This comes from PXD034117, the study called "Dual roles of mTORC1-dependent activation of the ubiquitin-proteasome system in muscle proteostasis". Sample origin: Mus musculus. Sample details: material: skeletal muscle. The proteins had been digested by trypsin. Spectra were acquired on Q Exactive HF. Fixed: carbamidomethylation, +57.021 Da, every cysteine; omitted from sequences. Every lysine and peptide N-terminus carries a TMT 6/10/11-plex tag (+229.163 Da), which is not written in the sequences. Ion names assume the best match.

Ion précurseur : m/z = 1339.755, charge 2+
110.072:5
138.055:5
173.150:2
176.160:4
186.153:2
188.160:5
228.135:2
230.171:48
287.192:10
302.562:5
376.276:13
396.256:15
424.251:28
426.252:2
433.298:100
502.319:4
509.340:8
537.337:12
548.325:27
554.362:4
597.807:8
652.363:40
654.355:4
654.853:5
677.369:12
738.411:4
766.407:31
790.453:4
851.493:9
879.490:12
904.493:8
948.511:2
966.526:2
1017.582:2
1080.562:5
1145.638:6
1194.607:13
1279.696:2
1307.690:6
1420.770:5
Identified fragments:
376.276 y1
433.298 y2
287.192 b1
424.251 b2
537.337 b3
652.363 b4
766.407 b5
879.490 b6
966.526 b7
1080.562 b8
1194.607 b9
1307.690 b10
654.355 b10^2+
1420.770 b11
948.511 b7-18
396.256 a2
509.340 a3
738.411 a5
851.493 a6
1279.696 a10
228.135 NI internal
110.072 imm H
230.171 intact tag
654.853 b10^2+ isotope
Assignment: GHLDNISNNLLIGAINIENGK via the M+1 peak [90%]
PTMs: only the fixed ones
Bonds covered: 13 of 20
Measured neutral mass: 2677.495 Da (M+1 peak)